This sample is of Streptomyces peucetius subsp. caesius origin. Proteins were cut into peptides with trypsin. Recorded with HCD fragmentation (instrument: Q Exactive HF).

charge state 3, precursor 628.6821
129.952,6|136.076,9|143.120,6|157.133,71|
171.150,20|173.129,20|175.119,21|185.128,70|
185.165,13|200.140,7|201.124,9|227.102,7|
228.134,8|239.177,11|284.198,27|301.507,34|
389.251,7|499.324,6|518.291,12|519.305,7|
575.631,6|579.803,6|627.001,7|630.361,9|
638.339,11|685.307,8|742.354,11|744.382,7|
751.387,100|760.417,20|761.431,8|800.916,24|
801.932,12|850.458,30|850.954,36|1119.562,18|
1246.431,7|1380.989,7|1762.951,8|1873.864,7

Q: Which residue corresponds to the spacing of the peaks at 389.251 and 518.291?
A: The two peaks differ by 129.040; this matches glutamate (E), residue mass 129.043.

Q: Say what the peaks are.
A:
  157.133 a2
  175.119 y1
  185.128 b2
  227.102 int. PE
  284.198 b3
  389.251 y3
  518.291 y4
  638.339 y10++
  742.354 int. PERPFD
  751.387 y12++
  760.417 y6
  800.916 y13++
  850.458 y14++
  850.954 y14++ 13C
  1119.562 y9

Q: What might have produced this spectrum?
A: AIVVPERPFDIEELTR (confidence 0.99)

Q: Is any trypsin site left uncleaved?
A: No site was missed.

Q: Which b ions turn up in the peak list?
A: b2 and b3.